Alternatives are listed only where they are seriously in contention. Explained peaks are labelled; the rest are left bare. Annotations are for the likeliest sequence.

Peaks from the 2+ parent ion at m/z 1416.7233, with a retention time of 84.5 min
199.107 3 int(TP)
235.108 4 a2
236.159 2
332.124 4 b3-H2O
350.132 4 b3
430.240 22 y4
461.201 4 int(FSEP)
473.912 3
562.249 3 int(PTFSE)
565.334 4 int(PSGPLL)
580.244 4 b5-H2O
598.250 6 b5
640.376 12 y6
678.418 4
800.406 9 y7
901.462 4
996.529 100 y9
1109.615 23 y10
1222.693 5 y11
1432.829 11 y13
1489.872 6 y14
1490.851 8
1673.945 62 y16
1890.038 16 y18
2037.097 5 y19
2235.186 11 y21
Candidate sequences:
1) DFSFTPTFSEPSGPLLLPVC[Carbamidomethyl]PLPTGR | confident, 99%
Modified residues: carbamidomethylation on C20
Formula: C131H198N30O38S
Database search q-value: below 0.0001
Source protein: Histone-lysine N-methyltransferase SETD1B (SETD1B, Q9UPS6)
Observed mass: 2831.432 Da

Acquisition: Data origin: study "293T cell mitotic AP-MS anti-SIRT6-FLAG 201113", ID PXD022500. The sample derives from Homo sapiens. Paclitaxel-arrested 293T cells lysed, anti-FLAG immunoprecipitation, SDS-PAGE, in-gel tryptic digestion; nano-LC C18 120 min gradient, Q Exactive HF-X DDA, ion trap CID MS/MS; Sequest HT/Proteome Discoverer and SAINT scoring. The enzyme used for digestion was trypsin. Fragmentation mode: HCD.